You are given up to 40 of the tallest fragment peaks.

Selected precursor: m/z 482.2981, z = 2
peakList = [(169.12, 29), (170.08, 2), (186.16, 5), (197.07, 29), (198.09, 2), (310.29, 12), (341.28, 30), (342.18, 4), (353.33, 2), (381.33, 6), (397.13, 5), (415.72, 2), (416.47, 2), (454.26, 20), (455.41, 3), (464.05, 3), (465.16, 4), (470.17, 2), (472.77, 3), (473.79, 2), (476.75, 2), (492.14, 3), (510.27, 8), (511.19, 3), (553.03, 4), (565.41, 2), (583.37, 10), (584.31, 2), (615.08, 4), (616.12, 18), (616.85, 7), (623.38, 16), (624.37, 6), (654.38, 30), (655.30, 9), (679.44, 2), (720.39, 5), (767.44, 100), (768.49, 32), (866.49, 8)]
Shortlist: {"PVIAELPPK": "99%"}
Theoretical neutral mass: 962.5801 Da
Bond coverage: 7 of 8
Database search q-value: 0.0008
Measured neutral mass: 962.582 Da
Termini: one end was not made by the enzyme
Peak identities:
y7	767.44
y7 iso1	768.49
y6	654.38
y3	341.28
a2	169.12
b2	197.07
y4	454.26
b6	623.38
b3	310.29
y5	583.37
y6 iso1	655.30
b5	510.27
y8	866.49
b4	381.33
b6 iso1	624.37
b7	720.39
y4 iso1	455.41
b5 iso1	511.19
a4	353.33
y5-H2O	565.41
y5 iso1	584.31

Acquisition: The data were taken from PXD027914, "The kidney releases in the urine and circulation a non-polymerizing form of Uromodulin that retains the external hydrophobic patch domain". Sampled organism(s): Homo sapiens. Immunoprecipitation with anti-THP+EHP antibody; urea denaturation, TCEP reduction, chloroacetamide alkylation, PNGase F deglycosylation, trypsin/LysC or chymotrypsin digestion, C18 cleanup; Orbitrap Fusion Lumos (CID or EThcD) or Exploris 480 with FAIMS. enzyme=trypsin. Acquired with CID fragmentation. MS2 resolution: low (0.5 m/z tolerance).